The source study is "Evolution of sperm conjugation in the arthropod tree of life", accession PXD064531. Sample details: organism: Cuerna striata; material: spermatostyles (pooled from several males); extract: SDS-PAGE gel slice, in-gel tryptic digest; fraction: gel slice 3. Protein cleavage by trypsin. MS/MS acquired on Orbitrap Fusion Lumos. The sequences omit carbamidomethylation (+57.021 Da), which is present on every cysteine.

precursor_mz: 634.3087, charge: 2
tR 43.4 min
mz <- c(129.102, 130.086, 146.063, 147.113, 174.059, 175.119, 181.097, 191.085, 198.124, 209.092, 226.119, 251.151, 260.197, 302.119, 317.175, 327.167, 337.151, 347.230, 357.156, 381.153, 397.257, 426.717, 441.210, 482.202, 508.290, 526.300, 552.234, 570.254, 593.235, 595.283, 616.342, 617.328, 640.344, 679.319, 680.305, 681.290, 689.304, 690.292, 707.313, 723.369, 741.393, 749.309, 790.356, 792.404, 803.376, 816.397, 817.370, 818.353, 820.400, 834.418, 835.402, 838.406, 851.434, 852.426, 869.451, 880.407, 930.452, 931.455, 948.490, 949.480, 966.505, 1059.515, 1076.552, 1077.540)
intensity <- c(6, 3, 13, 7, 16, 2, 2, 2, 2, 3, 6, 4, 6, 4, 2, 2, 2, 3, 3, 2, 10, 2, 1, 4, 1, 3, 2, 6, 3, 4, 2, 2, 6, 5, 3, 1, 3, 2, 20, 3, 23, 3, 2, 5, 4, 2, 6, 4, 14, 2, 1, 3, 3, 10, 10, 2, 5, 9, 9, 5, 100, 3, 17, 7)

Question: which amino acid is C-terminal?
K = lysine.

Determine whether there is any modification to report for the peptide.
Yes, record acetylation on the N-terminus.

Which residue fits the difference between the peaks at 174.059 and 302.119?
Taking the difference yields 128.060, in agreement with glutamine (Q), residue mass 128.059.

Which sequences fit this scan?
[Acetyl]-MQPQTNEHLK
How sure: near certain

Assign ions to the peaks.
y1-H2O+ (129.102), y1-NH3+ (130.086), a1+ (146.063), y1+ (147.113), b1+ (174.059), QP-CO internal (198.124), QP internal (226.119), HL internal (251.151), y2+ (260.197), b2+ (302.119), PQT internal (327.167), NEH internal (381.153), y3+ (397.257), y7-NH3++ (426.717), PQTN internal (441.210), TNEH internal (482.202), y4-H2O+ (508.290), y4+ (526.300), PQTNE internal (570.254), y5+ (640.344), PQTNEH internal (707.313), y6+ (741.393), y7-H2O+ (851.434), y7-NH3+ (852.426), y7+ (869.451), y8-H2O+ (948.490), y8-NH3+ (949.480), y8+ (966.505), y9-H2O+ (1076.552), y9-NH3+ (1077.540)